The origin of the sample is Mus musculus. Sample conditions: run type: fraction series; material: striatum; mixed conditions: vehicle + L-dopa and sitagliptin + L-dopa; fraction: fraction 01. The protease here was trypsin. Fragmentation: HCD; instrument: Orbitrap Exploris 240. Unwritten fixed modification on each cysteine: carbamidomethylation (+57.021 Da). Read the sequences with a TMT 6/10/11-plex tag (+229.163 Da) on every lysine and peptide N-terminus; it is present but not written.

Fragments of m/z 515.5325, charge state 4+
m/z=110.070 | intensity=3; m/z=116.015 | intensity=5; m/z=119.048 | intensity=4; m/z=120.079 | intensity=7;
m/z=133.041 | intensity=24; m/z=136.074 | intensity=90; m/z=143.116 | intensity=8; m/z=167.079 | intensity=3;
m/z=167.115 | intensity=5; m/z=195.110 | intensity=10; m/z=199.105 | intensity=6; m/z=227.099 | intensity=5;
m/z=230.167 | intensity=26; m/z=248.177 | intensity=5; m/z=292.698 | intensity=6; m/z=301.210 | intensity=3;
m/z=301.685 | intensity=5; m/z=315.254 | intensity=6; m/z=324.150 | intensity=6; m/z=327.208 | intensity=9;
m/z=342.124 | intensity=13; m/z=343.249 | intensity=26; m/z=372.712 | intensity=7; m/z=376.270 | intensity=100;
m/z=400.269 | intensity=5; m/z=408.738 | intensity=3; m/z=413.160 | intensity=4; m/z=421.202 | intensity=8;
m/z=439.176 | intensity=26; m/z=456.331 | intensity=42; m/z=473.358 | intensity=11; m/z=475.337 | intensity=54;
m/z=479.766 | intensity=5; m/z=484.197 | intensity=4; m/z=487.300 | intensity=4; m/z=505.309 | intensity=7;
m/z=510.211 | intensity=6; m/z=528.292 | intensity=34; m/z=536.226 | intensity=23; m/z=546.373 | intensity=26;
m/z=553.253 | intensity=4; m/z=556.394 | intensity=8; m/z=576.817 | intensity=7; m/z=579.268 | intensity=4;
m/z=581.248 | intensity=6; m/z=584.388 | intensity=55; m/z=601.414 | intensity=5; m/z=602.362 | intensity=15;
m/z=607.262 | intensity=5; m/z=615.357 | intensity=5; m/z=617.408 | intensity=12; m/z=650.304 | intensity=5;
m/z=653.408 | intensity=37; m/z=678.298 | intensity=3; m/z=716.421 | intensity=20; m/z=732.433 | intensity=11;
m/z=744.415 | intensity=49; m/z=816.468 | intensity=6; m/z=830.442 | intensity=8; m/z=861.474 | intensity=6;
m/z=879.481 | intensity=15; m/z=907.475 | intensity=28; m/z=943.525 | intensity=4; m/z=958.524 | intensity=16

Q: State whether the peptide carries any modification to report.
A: No, there is none to report.

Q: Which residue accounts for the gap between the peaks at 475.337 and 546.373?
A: The spacing comes out at 71.036. That corresponds to alanine (A), residue mass 71.037.

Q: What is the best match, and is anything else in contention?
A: LLQCYPPPEDAAVK 0.99

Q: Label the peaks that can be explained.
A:
- 133.041: immonium C(cam)
- 136.074: immonium Y
- 167.115: internal-PP-28
- 195.110: internal-PP
- 199.105: internal-PE-28
- 227.099: internal-PE
- 230.167: cleaved tag
- 315.254: a1
- 324.150: internal-PPE
- 342.124: internal-PED
- 343.249: b1
- 376.270: y1
- 413.160: internal-PEDA
- 421.202: internal-PPPE
- 439.176: internal-PPED
- 456.331: b2
- 475.337: y2
- 479.766: y7^2+
- 484.197: internal-PEDAA
- 510.211: internal-PPEDA
- 528.292: y8^2+
- 536.226: internal-PPPED
- 546.373: y3
- 556.394: a3
- 576.817: y9^2+
- 581.248: internal-PPEDAA
- 584.388: b3
- 607.262: internal-PPPEDA
- 617.408: y4
- 716.421: a4
- 732.433: y5
- 744.415: b4
- 861.474: y6
- 879.481: a5
- 907.475: b5
- 958.524: y7